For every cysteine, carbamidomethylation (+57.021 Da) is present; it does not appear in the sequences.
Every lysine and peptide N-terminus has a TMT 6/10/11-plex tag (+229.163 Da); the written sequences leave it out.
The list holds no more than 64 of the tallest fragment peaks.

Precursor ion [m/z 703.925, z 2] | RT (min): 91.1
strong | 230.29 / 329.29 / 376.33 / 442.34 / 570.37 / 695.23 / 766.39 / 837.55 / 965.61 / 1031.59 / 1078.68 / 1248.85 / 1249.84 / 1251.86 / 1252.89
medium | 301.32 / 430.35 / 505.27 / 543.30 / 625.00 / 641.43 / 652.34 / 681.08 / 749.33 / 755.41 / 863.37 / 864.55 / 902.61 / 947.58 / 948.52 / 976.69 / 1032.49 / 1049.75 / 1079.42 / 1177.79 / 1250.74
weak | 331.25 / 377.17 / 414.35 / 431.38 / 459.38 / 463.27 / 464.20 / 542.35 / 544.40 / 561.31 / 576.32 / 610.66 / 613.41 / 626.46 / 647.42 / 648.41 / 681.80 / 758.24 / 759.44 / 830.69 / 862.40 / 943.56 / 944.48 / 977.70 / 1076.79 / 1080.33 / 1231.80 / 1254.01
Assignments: a1 at 301.32, b1 at 329.29, y1 at 376.33, y1 M+1 at 377.17, a2 at 414.35, b2 at 442.34, y2 at 505.27, a3 at 542.35, b3 at 570.37, a4 at 613.41, b4 at 641.43, y3 at 652.34, p-18^2+ at 695.23, y4-17 at 749.33, b5 at 755.41, y4 at 766.39, y5 at 837.55, b6 at 902.61, y6-18 at 947.58, y6-17 at 948.52, y6 at 965.61, b7 at 1031.59, b7 M+1 at 1032.49, y7 at 1078.68
Proposed peptide: VLQANFEK
How sure: high, 99%
Alternative assignments: none
Mods: only the fixed ones
Intensity explained: 62%
Protein's organism: Paratrimastix pyriformis
Neutral mass: 1405.835 Da
Order not shown by the fragments: none

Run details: Sample from Paratrimastix pyriformis. Sample details: material: cells; tmt channels: differential centrifugation subcellular fractions (LOPIT). The digestion used trypsin. Which instrument and fragmentation? Orbitrap Fusion and CID. Fragment masses are of low resolution, good to about 0.5 m/z.